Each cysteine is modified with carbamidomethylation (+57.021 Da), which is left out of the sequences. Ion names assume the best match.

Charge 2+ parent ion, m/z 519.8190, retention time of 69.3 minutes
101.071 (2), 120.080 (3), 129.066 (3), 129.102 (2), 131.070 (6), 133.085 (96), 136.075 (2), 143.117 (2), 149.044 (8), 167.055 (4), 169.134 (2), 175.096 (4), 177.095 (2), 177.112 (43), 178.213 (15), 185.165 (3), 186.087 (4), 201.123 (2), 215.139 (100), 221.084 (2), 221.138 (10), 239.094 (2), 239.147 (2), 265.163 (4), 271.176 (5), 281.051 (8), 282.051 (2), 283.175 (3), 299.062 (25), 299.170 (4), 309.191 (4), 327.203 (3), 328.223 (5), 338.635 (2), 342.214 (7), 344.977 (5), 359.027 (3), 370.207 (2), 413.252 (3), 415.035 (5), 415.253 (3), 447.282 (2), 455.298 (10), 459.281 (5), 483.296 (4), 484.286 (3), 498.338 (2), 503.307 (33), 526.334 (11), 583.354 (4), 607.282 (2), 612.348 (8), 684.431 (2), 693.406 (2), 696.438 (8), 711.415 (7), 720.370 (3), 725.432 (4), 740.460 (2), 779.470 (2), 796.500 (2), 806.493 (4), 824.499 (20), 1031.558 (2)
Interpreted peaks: y2 215.139, y3 328.223, y6 740.460, b2 129.066, b3 186.087, b4 299.170, b5 370.207, b6 612.348, b7 711.415, b8 824.499, b7-H2O 693.406, b8-H2O 806.493, a2 101.071, a4 271.176, a5 342.214, a8 796.500, internal AK(+114.04)V 413.252, internal K(+114.04)VL 455.298, internal GLAK(+114.04) 484.286, internal LAK(+114.04)V 526.334
First choice: GAGLAK(+114.04)VLPV
P(correct): 99%
Other contenders: -
Formula: C47H83N13O13
Monoisotopic mass: 1037.6233 Da
Error: +0.1 ppm
Share of listed intensity explained: 37%
Bond coverage: 7 of 9
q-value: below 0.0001
Protein: Vesicle transport protein SFT2C (SFT2D3, Q587I9)
Precursor neutral mass: 1037.623 Da
Order not fixed by the main ion series: G1-A2, P9-V10

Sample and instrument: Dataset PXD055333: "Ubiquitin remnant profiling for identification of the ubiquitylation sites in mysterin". The sample was taken from Homo sapiens. Sample conditions: strain: HEK293T; material: cells; genotype: mysterin RZ finger mutant (H4509A) overexpression; extract: K-ε-GG ubiquitin remnant peptide enrichment. Digest: trypsin. The fragmentation method was HCD, and the measurements were made on Orbitrap Fusion Lumos.